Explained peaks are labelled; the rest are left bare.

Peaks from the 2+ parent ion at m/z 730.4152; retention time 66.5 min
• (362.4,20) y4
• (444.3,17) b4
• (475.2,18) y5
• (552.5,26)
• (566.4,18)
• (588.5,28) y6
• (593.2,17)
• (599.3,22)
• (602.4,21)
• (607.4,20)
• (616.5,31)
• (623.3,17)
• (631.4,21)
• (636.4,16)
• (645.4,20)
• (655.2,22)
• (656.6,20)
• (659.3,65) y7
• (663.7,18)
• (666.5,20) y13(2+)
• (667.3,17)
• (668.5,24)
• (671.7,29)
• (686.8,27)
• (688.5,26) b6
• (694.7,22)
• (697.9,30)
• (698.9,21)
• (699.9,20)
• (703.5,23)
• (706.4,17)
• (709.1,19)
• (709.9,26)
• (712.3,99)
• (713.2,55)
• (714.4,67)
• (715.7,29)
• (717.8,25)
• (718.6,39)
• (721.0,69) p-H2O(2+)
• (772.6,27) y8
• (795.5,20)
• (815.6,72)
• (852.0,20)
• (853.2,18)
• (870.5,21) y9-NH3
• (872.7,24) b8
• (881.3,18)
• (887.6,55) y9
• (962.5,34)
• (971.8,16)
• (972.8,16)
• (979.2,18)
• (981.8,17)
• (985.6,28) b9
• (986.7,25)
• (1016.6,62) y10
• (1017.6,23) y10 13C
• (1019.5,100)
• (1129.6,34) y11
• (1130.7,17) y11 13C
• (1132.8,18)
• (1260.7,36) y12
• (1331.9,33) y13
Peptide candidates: {"KAMLEDLAILTGGK": "toss-up", "KAMLEDIAILTGGK": "toss-up"}

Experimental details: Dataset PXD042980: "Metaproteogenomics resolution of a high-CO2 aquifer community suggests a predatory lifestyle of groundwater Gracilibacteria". Experimental condition: organism: groundwater microbial community; material: filtered groundwater biomass; setting: high-CO2 cold-water geyser groundwater; extract: SDS protein extract, in-gel tryptic digest. enzyme=trypsin. The mass spectrometer used was LTQ Orbitrap Elite, with CID as the fragmentation method. Fragment m/z values are accurate only to about 0.5.